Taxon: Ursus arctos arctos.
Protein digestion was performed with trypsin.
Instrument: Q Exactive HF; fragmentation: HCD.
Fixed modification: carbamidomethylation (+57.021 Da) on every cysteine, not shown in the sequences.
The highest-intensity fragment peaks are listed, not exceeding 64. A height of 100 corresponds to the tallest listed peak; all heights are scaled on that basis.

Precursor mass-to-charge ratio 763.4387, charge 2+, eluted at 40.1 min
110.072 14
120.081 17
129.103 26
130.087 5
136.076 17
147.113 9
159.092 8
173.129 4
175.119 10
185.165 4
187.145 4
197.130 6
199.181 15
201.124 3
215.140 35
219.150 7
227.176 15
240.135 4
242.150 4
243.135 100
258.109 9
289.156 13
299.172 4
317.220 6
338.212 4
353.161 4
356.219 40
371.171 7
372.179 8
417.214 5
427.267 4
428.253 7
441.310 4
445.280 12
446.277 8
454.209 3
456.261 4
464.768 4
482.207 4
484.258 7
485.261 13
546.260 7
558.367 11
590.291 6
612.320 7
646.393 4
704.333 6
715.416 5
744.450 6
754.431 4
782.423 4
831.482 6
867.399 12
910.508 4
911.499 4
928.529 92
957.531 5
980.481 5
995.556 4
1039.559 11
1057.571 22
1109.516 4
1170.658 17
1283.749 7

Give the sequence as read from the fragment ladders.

The precursor appears at m/z 763.4387 with charge 2+; its neutral mass is 1524.863 Da.

y series, C-terminal residue first, counted from water plus a proton (19.018):
y1 147.113: +128.095 = K
y3 317.220: +170.107 = a gap consistent with A + V, or G + L/I
y4 445.280: +128.060 = Q
y5 558.367: +113.087 = L/I
y6 744.450: +186.083 = W
y7 831.482: +87.032 = S
y8 928.529: +97.047 = P
y9 1057.571: +129.042 = E
y10 1170.658: +113.087 = L/I
y11 1283.749: +113.091 = L/I
How far from the last y ion to MH+? 242.12 = a gap consistent with E + L/I, or K + N, or N + Q

Here is the b series, read from the N-terminus and starting from a proton (1.007):
b2 243.135: +242.128 = a gap consistent with E + L/I, or K + N
b3 356.219: +113.084 = L/I

These steps get as far as (242.128 Da)LLEPSWLQ(170.107 Da)K, leaving the gaps open. I and L are not distinguished.

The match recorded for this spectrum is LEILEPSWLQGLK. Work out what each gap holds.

The gap of 242.128 is LE, calculated 242.127.
The gap of 170.107 is GL, calculated 170.106.
Total: 1524.855 Da calculated, 1524.863 Da from the precursor.

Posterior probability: 99%
Peak identities:
129.10	y1-H2O
130.09	y1-NH3
147.11	y1
159.09	Imm-W
199.18	int IL-CO
215.14	a2
227.18	int IL
242.15	int LQ
243.14	b2
299.17	int LQG
317.22	y3
338.21	b3-H2O
353.16	int PSW-H2O
356.22	b3
371.17	int PSW
427.27	y4-H2O
428.25	y4-NH3
445.28	y4
464.77	y8²⁺
484.26	int PSWL
485.26	int EILE
558.37	y5
612.32	int PSWLQ
744.45	y6
754.43	prec-H2O²⁺
831.48	y7
911.50	y8-NH3
928.53	y8
1039.56	y9-H2O
1057.57	y9
1170.66	y10
1283.75	y11